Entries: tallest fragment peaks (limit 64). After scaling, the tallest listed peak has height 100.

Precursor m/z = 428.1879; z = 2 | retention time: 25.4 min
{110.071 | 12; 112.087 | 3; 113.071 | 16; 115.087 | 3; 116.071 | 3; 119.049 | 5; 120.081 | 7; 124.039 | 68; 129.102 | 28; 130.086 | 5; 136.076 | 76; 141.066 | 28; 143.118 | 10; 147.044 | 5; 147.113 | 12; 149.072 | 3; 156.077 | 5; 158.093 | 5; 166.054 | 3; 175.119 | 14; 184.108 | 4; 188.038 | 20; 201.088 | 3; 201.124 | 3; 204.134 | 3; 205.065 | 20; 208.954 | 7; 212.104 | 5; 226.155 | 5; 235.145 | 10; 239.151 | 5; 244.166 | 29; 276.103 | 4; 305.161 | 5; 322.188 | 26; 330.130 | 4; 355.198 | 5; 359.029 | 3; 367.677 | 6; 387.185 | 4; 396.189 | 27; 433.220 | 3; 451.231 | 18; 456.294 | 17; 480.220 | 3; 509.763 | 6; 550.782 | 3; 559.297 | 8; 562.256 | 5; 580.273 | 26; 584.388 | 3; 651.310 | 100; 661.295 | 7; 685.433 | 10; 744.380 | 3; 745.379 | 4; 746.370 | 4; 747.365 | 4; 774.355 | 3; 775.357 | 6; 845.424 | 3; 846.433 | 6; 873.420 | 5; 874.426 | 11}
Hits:
1. GM[+15.9949]AEEFR, 99%
Modified residues: oxidation on M2
Elemental formula: C35H54N10O13S
Theoretical neutral mass: 854.3593 Da
Mass error: +2.3 ppm
Intensity explained: 39%
Protein: Hydroxysteroid dehydrogenase-like protein 2 (hsdl2, Q6P5L8)
Location: 181-187
Specificity: one end was not made by the enzyme
Order not shown by the fragments: G1-M2
Interpreted peaks: 651.310 y5, 141.066 b2-64, 396.189 p-64^2+, 580.273 y4, 322.188 y2, 205.065 b2, 451.231 y3, 175.119 y1, 120.081 immonium F, 305.161 y2-17, 212.104 b3-64, 158.093 y1-17, 276.103 b3, 330.130 AEE internal, 433.220 y3-18, 112.087 immonium R-17

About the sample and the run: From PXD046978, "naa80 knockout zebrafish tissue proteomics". The material is from Danio rerio. Zebrafish carrying CRISPR knockout alleles of naa80, the actin N-terminal acetyltransferase, were used to test whether Naa80 acetylates actins in vivo. Skeletal muscle, heart and gut from wild-type, heterozygous and homozygous (two allele) adult fish were analysed by shotgun proteomics to read actin N-terminal acetylation status. Proteins were digested with trypsin. Note that the data were acquired on Orbitrap Exploris 480 with HCD fragmentation.